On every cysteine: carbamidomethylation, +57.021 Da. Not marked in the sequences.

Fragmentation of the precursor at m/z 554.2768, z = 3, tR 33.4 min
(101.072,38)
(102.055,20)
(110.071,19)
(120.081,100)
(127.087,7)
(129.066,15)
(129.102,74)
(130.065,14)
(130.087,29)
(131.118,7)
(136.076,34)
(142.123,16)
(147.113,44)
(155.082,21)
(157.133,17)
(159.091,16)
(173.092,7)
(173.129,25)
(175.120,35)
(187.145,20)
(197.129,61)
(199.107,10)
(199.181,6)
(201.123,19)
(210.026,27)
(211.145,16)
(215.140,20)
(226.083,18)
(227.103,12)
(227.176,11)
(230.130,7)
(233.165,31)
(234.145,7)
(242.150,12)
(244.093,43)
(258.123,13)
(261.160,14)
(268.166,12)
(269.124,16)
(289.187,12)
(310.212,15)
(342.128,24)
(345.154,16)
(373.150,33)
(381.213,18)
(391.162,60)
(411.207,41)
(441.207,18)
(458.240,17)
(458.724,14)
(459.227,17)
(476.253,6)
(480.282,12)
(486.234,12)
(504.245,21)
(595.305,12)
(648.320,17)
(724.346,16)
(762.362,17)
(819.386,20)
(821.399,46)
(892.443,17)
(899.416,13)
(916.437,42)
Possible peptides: {"ENFILQPGNTEEAAK": "99%"}
Modified residues: none | Monoisotopic mass: 1659.8104 Da | Intensity explained: 46% | Bonds covered: 9 of 14 | Protein: Adenylate kinase 9 (AK9, Q5TCS8) | Protein positions: 942-956
Ion assignments: 147.113 = y1 +K, 289.187 = y3 +AA, 648.320 = y6 +TEE, 762.362 = y7 +N, 819.386 = y8 +G, 916.437 = y9 +P, 458.724 = y9 2+, 244.093 = b2 +EN, 391.162 = b3 +F, 504.245 = b4 +I, 129.102 = y1-H2O, 130.087 = y1-NH3, 201.123 = y2-NH3, 899.416 = y9-NH3, 226.083 = b2-H2O, 373.150 = b3-H2O, 486.234 = b4-H2O, 102.055 = a1, 476.253 = a4, 269.124 = int(PGN), 101.072 = immonium Q, 120.081 = immonium F

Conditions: The material is from Homo sapiens. Sample conditions: material: ejaculated spermatozoa. The protein sample was treated with trypsin for digestion. Fragmentation type: HCD.